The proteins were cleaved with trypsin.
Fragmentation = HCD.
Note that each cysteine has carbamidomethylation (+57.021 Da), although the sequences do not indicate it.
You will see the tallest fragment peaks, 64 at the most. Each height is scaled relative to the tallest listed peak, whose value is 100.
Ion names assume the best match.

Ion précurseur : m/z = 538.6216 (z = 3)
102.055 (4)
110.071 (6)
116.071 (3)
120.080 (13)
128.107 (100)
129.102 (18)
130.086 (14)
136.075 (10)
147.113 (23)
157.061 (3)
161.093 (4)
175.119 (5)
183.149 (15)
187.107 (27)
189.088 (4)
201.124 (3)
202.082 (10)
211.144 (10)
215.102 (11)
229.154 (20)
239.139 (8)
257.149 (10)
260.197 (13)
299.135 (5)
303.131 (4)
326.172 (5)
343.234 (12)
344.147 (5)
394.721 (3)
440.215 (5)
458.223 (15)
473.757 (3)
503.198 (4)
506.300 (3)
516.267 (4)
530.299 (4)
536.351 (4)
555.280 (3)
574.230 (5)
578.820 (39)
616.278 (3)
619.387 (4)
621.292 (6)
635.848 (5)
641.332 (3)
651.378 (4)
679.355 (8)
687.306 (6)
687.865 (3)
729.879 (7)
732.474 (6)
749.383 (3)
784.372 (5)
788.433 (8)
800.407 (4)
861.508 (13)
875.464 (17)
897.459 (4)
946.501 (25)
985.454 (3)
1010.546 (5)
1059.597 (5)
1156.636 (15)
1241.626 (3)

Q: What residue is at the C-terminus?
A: Lysine, symbol K.

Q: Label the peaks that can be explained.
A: 147.11 y(1), 260.20 y(2), 536.35 y(4), 651.38 y(5), 788.43 y(6), 394.72 y(6)²⁺, 875.46 y(7), 946.50 y(8), 473.76 y(8)²⁺, 1059.60 y(9), 530.30 y(9)²⁺, 1156.64 y(10), 578.82 y(10)²⁺, 635.85 y(11)²⁺, 679.36 y(12)²⁺, 729.88 y(13)²⁺, 257.15 b(2), 458.22 b(4), 555.28 b(5), 621.29 b(11)²⁺, 129.10 y(1)-H2O, 130.09 y(1)-NH3, 239.14 b(2)-H2O, 326.17 b(3)-H2O, 440.22 b(4)-H2O, 128.11 a(1), 229.15 a(2), 161.09 TS-CO internal, 183.15 PL-CO internal, 189.09 TS internal, 202.08 SN internal, 211.14 PL internal, 299.14 SNP internal, 303.13 TSN internal, 110.07 imm. H, 136.08 imm. Y

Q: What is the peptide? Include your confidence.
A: (+42.01)-LTSNPLASHDYILK (very strong)

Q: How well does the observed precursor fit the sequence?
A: Calc. m/z 538.6226, error -1.9 ppm.

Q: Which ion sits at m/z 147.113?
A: At m/z 147.113: y(1), corresponding to the last residue (K), charge 1+.

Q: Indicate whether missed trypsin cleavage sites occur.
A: Count: 0.